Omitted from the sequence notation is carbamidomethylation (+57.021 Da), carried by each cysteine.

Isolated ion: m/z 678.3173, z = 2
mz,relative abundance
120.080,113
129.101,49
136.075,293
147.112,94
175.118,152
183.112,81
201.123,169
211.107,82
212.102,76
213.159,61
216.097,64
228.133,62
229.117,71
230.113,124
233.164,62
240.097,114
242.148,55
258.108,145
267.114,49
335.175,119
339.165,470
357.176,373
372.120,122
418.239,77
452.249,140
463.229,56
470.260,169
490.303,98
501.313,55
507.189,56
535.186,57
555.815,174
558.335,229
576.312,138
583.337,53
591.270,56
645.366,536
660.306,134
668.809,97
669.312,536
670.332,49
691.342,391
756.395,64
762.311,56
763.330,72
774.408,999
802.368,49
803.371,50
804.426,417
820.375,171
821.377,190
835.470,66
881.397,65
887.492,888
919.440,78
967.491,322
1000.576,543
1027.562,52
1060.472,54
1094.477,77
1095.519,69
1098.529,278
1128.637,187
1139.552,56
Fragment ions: 147.112 y1; 335.175 y3; 463.229 y4; 576.312 y5; 691.342 y6; 804.426 y7; 967.491 y8; 1098.529 y9; 258.108 b2; 129.101 y1-H2O; 240.097 b2-H2O; 372.120 b3-NH3; 535.186 b4-NH3; 762.311 b6-H2O; 1060.472 b9-H2O; 230.113 a2; 669.312 parent-H2O++; 357.176 int. DLQ; 470.260 int. IDLQ; 136.075 imm Y
Leading candidate: QEMYIDLQGMK (0.99)
Modified residues: none; Chemical formula: C58H94N14O19S2; Backbone bonds with an ion: 8 of 10; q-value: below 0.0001; Measured neutral mass: 1354.620 Da; Order taken from the database: Q1-E2, G9-M10

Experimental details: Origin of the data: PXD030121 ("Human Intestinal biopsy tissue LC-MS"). In terms of species, the sample is from Homo sapiens. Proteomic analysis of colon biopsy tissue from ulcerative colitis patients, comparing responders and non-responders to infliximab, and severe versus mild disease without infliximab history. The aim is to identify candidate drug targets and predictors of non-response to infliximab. Conditions of this sample: material: colon biopsy tissue; clinical group: severe ulcerative colitis; treatment: none (no infliximab history). Proteolysis: trypsin. Fragmentation was carried out by HCD, with Orbitrap Exploris 480 as the instrument.